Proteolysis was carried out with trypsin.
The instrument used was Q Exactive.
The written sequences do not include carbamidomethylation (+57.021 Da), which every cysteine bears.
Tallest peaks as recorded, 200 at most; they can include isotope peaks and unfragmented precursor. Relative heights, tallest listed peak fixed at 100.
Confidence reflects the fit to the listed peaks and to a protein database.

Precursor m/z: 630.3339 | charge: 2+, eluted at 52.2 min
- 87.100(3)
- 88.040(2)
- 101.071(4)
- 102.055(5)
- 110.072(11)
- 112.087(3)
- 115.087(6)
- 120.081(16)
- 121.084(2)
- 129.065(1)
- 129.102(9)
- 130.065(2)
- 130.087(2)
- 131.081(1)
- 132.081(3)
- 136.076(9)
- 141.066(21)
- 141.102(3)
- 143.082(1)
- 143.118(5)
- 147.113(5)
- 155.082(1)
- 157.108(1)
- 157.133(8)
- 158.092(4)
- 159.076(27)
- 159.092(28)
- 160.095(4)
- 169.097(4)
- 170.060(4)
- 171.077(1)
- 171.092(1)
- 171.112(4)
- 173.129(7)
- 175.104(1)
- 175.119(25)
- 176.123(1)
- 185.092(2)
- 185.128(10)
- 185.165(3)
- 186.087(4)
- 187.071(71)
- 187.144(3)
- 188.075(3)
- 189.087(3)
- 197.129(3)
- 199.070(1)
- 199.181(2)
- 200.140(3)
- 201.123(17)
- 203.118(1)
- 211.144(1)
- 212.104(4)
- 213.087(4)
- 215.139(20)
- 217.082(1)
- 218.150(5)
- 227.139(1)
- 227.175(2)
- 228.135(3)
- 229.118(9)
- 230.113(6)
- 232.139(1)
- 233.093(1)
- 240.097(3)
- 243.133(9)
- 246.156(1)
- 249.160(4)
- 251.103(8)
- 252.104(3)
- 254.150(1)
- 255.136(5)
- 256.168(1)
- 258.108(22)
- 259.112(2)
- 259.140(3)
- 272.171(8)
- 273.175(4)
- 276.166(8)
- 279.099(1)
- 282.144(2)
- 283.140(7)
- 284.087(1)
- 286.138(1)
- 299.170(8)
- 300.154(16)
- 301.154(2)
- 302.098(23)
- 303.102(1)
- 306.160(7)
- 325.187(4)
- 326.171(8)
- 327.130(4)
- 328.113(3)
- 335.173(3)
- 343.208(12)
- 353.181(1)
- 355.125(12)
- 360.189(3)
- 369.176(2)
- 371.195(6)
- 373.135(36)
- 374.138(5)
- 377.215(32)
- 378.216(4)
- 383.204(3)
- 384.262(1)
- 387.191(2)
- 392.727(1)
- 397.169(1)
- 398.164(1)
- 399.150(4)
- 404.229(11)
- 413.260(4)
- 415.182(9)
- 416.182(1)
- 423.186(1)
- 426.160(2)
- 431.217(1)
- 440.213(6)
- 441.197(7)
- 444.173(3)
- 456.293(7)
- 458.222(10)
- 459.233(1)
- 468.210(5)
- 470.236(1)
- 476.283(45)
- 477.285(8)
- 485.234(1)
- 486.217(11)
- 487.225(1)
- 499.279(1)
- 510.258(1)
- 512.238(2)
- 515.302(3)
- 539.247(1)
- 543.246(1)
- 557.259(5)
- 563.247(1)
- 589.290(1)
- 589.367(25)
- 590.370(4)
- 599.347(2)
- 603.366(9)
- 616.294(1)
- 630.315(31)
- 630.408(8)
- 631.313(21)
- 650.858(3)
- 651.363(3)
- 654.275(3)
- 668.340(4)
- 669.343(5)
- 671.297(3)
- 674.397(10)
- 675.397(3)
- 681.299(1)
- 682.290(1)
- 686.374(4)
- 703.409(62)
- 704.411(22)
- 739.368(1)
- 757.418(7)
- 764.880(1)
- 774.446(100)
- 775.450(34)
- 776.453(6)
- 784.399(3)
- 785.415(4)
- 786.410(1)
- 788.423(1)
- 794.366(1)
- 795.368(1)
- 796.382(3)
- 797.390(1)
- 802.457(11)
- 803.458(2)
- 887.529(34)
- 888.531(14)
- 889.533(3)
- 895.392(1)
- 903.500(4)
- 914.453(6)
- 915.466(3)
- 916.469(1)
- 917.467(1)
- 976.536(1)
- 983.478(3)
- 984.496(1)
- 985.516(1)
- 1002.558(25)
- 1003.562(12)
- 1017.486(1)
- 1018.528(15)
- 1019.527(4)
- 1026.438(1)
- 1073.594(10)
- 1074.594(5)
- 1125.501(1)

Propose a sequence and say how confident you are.
  ADADLANIVTTR - 0.99

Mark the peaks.
ion	m/z
imm D	88.040
imm R-17	112.087
y_1-18	157.108
int LA-28	157.133
y_1-17	158.092
a_2	159.076
int VT-28	173.129
y_1	175.119
y_1 isotope	176.123
int LA	185.128
int AN	186.087
b_2	187.071
b_2 isotope	188.075
int NI-28	200.140
int VT	201.123
int NI	228.135
int DL	229.118
a_3	230.113
b_3-18	240.097
b_3	258.108
b_3 isotope	259.112
y_2-17	259.140
y_2	276.166
int LAN	299.170
int ADL	300.154
int DAD	302.098
int DAD isotope	303.102
b_4-18	355.125
y_3-17	360.189
int ADLA	371.195
b_4	373.135
b_4 isotope	374.138
y_3	377.215
y_3 isotope	378.216
int DADL	415.182
int DADL isotope	416.182
a_5	458.222
b_5-18	468.210
y_4	476.283
y_4 isotope	477.285
b_5	486.217
b_5 isotope	487.225
b_6-18	539.247
b_6	557.259
y_5	589.367
y_5 isotope	590.370
b_7-17	654.275
b_7	671.297
y_6	703.409
y_6 isotope	704.411
y_7-17	757.418
y_7	774.446
y_7 isotope	775.450
y_7 2nd isotope	776.453
y_8	887.529
y_8 isotope	888.531
y_8 2nd isotope	889.533
b_10	984.496
y_9	1002.558
y_9 isotope	1003.562
y_10	1073.594
y_10 isotope	1074.594

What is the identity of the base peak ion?
You are looking at y_7 at m/z 774.446, which corresponds to the last 7 residues (ANIVTTR), charge 1+.

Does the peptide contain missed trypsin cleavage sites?
Missed sites: 0.

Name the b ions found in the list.
b2, b3, b4, b5, b6, b7 and b10.

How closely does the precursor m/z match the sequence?
The computed m/z is 630.3331; the error is therefore +1.2 ppm.